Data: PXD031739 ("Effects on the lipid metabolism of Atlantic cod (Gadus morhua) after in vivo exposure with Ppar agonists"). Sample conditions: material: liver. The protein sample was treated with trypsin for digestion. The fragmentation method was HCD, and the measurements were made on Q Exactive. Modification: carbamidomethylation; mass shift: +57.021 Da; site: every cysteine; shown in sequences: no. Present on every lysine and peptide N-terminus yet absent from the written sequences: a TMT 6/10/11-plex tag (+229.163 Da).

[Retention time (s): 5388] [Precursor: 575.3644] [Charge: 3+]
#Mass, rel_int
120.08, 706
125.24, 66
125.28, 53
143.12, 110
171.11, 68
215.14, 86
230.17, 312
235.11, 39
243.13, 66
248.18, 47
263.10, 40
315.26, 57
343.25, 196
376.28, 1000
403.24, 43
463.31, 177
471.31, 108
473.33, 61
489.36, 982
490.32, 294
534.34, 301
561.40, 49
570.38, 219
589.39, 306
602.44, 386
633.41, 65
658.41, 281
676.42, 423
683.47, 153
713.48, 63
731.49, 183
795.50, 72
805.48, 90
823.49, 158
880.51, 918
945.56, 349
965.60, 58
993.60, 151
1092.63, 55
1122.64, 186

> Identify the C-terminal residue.
Lysine, written K.

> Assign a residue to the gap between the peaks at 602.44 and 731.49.
gap=129.05; residue=glutamate (E); residue mass=129.04

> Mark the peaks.
y1 = 376.28, y2 = 489.36, y3 = 602.44, y4 = 731.49, b1 = 343.25, b2 = 490.32, b3 = 589.39, b4 = 676.42, b5 = 823.49, b6 = 880.51, b7 = 993.60, b8 = 1122.64, y4-H2O = 713.48, b4-H2O = 658.41, b5-H2O = 805.48, a1 = 315.26, a3 = 561.40, a5 = 795.50, a7 = 965.60, int GL-CO = 143.12, int GL = 171.11, int LE-CO = 215.14, int SF = 235.11, int LE = 243.13, imm F = 120.08, cleaved tag = 230.17

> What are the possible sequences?
- LFVSFGLEILK, very strong

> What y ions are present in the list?
y1, y2, y3 and y4.

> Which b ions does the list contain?
b1, b2, b3, b4, b5, b6, b7 and b8.